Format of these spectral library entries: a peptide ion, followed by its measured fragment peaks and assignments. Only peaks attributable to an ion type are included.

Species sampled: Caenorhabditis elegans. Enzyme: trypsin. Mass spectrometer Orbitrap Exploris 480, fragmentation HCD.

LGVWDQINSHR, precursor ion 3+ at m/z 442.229
mz[159.091]=100 <imm. W>
mz[171.112]=27 <b2>
mz[175.118]=50 <y1>
mz[270.183]=15 <b3>
mz[368.691]=12 <y6-H2O 2+>
mz[369.186]=30 <y6-NH3 2+>
mz[399.208]=33 <y3>
mz[435.214]=24 <y7 2+>
mz[496.227]=21 <y4-NH3>
mz[513.249]=90 <y4>
mz[519.740]=76 <y8-NH3 2+>
mz[528.253]=55 <y8 2+>
mz[606.304]=17 <y10 2+>
mz[606.800]=19 <y10 2+ isotope>
mz[626.332]=44 <y5>
mz[737.361]=19 <y6-NH3>
mz[754.395]=38 <y6>
mz[869.420]=73 <y7>
mz[1055.500]=31 <y8>
Chance of being right: 99%

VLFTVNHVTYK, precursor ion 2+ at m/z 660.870
mz[120.080]=45 <imm. F>
mz[129.102]=30 <y1-H2O>
mz[130.085]=18 <y1-NH3>
mz[136.075]=11 <imm. Y>
mz[147.112]=40 <y1>
mz[185.164]=100 <a2>
mz[213.158]=73 <b2>
mz[310.174]=11 <y2>
mz[360.225]=15 <b3>
mz[411.222]=13 <y3>
mz[481.257]=19 <y8 2+>
mz[510.290]=10 <y4>
mz[545.784]=12 <y9-H2O 2+>
mz[554.789]=50 <y9 2+>
mz[611.330]=17 <y10 2+>
mz[647.347]=15 <y5>
mz[761.390]=30 <y6>
mz[860.460]=29 <y7>
mz[944.471]=11 <y8-NH3>
mz[961.504]=48 <y8>
mz[1090.557]=9 <y9-H2O>
mz[1108.572]=89 <y9>
Chance of being right: 99%

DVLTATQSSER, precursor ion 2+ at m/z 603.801
mz[175.119]=19 <y1>
mz[187.107]=82 <a2>
mz[215.102]=76 <b2>
mz[215.138]=25 <internal LT>
mz[328.186]=10 <b3>
mz[411.223]=11 <b4-H2O>
mz[429.235]=11 <b4>
mz[431.202]=9 <y8-H2O 2+>
mz[478.225]=19 <y4>
mz[487.745]=12 <y9-H2O 2+>
mz[606.278]=13 <y5>
mz[707.331]=60 <y6>
mz[778.366]=67 <y7>
mz[879.413]=100 <y8>
mz[992.489]=48 <y9>
Chance of being right: 99%

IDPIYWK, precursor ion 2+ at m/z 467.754
mz[129.102]=35 <y1-H2O>
mz[130.085]=14 <y1-NH3>
mz[136.075]=24 <imm. Y>
mz[147.112]=35 <y1>
mz[159.091]=57 <imm. W>
mz[183.148]=31 <internal PI-CO>
mz[201.122]=74 <a2>
mz[211.143]=35 <internal PI>
mz[229.118]=40 <b2>
mz[326.167]=12 <b3>
mz[333.189]=35 <y2>
mz[353.697]=92 <y5 2+>
mz[374.204]=46 <internal PIY>
mz[496.249]=66 <y3>
mz[609.336]=28 <y4>
mz[706.391]=100 <y5>
Chance of being right: 98%